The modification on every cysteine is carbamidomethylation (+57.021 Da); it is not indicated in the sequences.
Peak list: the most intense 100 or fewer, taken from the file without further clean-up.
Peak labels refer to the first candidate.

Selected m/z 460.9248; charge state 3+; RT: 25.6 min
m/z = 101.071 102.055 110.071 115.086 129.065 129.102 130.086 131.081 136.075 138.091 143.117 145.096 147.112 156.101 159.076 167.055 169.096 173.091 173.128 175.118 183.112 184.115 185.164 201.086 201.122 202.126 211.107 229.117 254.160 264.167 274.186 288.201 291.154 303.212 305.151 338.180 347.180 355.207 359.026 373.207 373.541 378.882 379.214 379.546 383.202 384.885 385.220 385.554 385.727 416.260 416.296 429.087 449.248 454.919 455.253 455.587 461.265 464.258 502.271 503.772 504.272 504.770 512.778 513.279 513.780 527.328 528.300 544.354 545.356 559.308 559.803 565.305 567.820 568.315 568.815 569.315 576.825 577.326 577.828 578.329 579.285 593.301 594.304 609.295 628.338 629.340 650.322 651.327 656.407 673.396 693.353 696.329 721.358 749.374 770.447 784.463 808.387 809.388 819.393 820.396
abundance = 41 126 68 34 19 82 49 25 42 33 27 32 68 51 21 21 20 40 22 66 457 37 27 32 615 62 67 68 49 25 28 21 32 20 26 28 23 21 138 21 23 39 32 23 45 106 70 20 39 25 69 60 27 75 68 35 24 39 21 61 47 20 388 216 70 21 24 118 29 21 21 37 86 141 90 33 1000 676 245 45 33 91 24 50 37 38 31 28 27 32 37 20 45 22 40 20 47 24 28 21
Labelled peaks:
y1 +K 147.112
y2 +R 303.212
y3 +L 416.296
y4 +Q 544.354
y5 +E 673.396
y6 +P 770.447
y6++ 385.727
y8++ +RE 528.300
y9++ +P 576.825
y9+++ 384.885
b2 +EV 229.117
y1-H2O 129.102
y1-NH3 130.086
y4-NH3 527.328
y4-NH3++ 264.167
y9-H2O++ 567.820
y9-NH3++ 568.315
b2-H2O 211.107
b4-H2O 464.258
b5-H2O 593.301
b7-H2O 819.393
a1 102.055
a2 201.122
p-H2O+++ 454.919
int PR 254.160
int PRE 383.202
int PREPE 609.295
imm. Q 101.071
a2 13C 202.126
y9+++ 13C 385.220
y9+++ 13C2 385.554
p-H2O+++ 13C 455.253
p-H2O+++ 13C2 455.587
y4 13C 545.356
y9-NH3++ 13C 568.815
y9-NH3++ 13C2 569.315
y9++ 13C 577.326
y9++ 13C2 577.828
y9++ 13C3 578.329
b5-H2O 13C 594.304
b7-H2O 13C 820.396
Call: EVPREPEQLRK, high, 99%
Chemical formula: C59H101N19O19 | Error: +0.3 ppm | Explained intensity: 61% | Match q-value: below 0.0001

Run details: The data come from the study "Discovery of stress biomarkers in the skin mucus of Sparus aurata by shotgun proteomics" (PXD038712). Sample organism: Sparus aurata. Experimental condition: material: skin mucus; treatment: hypoxia. Protein cleavage by trypsin. MS instrument: Q Exactive.